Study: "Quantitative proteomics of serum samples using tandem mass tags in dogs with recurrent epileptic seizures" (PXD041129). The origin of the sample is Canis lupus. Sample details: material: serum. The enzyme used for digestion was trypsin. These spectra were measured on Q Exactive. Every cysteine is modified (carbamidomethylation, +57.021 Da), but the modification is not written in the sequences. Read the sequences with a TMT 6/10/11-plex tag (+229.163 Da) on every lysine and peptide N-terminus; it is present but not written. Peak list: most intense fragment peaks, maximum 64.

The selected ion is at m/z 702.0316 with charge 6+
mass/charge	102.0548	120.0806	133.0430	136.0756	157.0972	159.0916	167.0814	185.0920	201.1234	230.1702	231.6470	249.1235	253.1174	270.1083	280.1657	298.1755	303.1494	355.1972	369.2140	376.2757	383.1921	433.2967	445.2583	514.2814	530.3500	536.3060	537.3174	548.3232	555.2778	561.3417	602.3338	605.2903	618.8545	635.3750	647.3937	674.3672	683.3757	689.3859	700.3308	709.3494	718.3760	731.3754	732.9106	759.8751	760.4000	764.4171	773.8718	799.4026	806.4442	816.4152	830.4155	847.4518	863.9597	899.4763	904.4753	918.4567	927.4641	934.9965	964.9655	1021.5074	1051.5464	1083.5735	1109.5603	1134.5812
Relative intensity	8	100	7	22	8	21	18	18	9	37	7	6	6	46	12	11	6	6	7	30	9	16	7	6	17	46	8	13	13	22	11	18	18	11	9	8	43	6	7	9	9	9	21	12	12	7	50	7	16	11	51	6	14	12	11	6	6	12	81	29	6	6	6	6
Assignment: SQCLAEVERDELPGDLPSLAADFVEDKEVCK
Confidence: 99%
Matched intensity: 78%; Backbone bonds with an ion: 21 of 30; Residues whose order the peaks leave open: S1-Q2, A5-E6, V7-D10, P13-D15, P17-L19
Marked peaks:
Imm-E	102.0548
Imm-F	120.0806
Imm-C(cam)	133.0430
internal PS-CO	157.0972
internal PS-H2O	167.0814
internal PS	185.0920
internal SL	201.1234
whole tag	230.1702
internal PGD	270.1083
internal LPS-H2O	280.1657
internal LPS	298.1755
internal PSLA	369.2140
y(1)	376.2757
internal LPGD	383.1921
b(2)	445.2583
y(2)	536.3060
internal PSLAAD	555.2778
y(5)++	561.3417
internal EDK	602.3338
b(3)	605.2903
y(6)++	618.8545
y(3)	635.3750
y(7)-H2O++	674.3672
y(7)++	683.3757
b(10)++	709.3494
b(4)	718.3760
internal EDKE	731.3754
y(8)++	732.9106
y(4)	764.4171
b(11)++	773.8718
y(9)++	806.4442
b(12)++	830.4155
y(10)++	863.9597
y(11)++	899.4763
b(6)	918.4567
y(12)++	934.9965
b(15)++	964.9655
b(16)++	1021.5074
y(15)++	1083.5735